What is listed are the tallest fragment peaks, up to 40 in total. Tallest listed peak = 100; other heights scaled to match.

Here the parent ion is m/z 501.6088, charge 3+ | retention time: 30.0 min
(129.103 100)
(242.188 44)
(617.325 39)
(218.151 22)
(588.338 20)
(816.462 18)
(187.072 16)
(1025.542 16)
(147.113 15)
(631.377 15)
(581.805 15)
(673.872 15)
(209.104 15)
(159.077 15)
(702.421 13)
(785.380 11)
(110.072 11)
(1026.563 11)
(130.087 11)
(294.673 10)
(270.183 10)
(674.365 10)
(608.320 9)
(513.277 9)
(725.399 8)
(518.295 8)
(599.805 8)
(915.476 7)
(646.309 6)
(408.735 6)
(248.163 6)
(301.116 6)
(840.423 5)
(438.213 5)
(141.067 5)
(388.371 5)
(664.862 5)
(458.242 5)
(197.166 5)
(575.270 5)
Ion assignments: 147.113 y1 | 248.163 y2 | 588.338 y6 | 294.673 y6++ | 725.399 y7 | 840.423 y8 | 1025.542 y10 | 513.277 y10++ | 581.805 y11++ | 617.325 y12++ | 673.872 y13++ | 270.183 b2 | 915.476 b8 | 458.242 b8++ | 130.087 y1-NH3 | 608.320 y12-H2O++ | 664.862 y13-H2O++ | 129.103 a1 | 242.188 a2 | 209.104 AH internal | 438.213 HGKD internal | 110.072 H immonium
Assignment: [Carbamidomethyl]-VIAHGKDHPTAATK, leaning

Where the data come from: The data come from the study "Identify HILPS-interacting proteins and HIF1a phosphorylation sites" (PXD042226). The specimen is from Homo sapiens. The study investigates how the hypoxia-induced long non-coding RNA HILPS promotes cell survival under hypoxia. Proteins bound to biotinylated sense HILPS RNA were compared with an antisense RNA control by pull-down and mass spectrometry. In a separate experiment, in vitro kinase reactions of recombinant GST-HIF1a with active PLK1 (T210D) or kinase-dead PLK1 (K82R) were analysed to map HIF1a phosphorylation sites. Experimental condition: material: RNA pull-down eluate; treatment: bait: biotinylated antisense HILPS RNA (control). Protein digestion was performed with trypsin. Instrument: Q Exactive (fragmentation by HCD).